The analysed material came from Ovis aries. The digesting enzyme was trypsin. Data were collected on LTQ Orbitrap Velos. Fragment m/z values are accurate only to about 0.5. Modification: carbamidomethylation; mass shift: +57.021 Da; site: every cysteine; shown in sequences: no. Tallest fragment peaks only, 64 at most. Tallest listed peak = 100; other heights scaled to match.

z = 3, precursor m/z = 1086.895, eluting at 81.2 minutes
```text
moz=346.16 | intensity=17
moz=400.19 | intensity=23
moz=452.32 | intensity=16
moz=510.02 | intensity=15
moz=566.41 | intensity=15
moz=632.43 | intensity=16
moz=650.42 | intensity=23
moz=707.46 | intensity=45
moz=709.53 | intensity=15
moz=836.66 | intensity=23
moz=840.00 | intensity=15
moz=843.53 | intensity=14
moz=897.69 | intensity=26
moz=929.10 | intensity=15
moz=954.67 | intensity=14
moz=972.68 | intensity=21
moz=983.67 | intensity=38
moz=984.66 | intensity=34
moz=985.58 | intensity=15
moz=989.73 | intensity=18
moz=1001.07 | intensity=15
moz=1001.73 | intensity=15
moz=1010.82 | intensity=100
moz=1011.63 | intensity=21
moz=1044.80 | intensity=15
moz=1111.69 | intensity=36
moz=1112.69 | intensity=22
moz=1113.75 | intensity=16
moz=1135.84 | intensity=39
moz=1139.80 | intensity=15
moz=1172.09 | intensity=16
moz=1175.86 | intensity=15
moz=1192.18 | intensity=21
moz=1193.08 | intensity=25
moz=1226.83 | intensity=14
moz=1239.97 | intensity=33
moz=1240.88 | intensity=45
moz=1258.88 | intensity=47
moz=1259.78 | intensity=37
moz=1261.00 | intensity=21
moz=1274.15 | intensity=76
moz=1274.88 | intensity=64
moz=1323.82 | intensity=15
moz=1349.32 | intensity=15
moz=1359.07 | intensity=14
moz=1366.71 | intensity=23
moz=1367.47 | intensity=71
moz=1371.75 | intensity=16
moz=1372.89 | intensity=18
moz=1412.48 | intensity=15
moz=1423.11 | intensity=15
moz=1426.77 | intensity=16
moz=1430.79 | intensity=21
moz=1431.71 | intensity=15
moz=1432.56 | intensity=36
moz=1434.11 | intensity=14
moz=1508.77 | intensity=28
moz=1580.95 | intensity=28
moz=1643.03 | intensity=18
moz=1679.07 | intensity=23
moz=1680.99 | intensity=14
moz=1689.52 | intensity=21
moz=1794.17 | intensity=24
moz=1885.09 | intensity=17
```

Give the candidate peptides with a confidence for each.
LGNLESVYIIHPEDVAHLFKFEGSYPQR
Match probability: 0.99
Also possible: nothing close

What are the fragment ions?
400.19 [y3] | 632.43 [y5-H2O] | 650.42 [y5] | 707.46 [y6] | 836.66 [y7] | 840.00 [y14^2] | 897.69 [y15^2] | 972.68 [b9-NH3] | 983.67 [y8] | 989.73 [b9] | 1001.07 [b18^2] | 1010.82 [y17^2] | 1111.69 [y9] | 1112.69 [y9 13C] | 1135.84 [y19^2] | 1192.18 [y20^2] | 1239.97 [b11] | 1258.88 [y10] | 1259.78 [y10 13C] | 1366.71 [y23^2] | 1371.75 [y11] | 1508.77 [y12] | 1580.95 [b14] | 1679.07 [y14] | 1794.17 [y15]

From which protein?
Cholesterol side-chain cleavage enzyme, mitochondrial (JEQ12_007876, A0A835ZQS1), residues 193 to 220; number of other genes with the same peptide: 1.